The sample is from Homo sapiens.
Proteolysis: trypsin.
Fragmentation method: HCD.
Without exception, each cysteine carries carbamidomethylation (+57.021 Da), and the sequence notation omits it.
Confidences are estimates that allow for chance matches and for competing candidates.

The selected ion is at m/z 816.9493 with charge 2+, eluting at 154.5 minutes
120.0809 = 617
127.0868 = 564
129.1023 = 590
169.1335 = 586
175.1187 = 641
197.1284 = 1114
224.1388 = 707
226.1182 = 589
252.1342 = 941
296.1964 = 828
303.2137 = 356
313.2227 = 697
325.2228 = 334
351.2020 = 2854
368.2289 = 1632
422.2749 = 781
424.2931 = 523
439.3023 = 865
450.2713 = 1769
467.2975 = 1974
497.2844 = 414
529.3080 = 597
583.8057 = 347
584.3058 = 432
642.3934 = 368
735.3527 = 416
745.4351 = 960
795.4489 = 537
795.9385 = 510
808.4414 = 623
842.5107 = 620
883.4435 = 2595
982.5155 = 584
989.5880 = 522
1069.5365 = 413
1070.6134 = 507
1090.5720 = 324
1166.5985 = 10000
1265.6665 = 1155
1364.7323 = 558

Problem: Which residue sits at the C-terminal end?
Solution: R (arginine).

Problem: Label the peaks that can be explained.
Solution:
175.12,y1
497.28,y5
883.44,y9
982.52,y10
1069.54,y11
1166.60,y12
583.81,y12^2+
1265.67,y13
1364.73,y14
368.23,b3
467.30,b4
252.13,b2-NH3
351.20,b3-NH3
450.27,b4-NH3
439.30,a4
808.44,p-NH3^2+
169.13,internal PV-CO
197.13,internal PV
226.12,internal APG
296.20,internal PVV
584.31,y12^2+ M+1

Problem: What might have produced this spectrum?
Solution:
* (carb)-KPVVPSVPMASPAPGR, high, 99%

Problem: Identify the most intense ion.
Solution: Ion: y12. m/z: 1166.5985. Corresponds to the last 12 residues (PSVPMASPAPGR), charge 1+.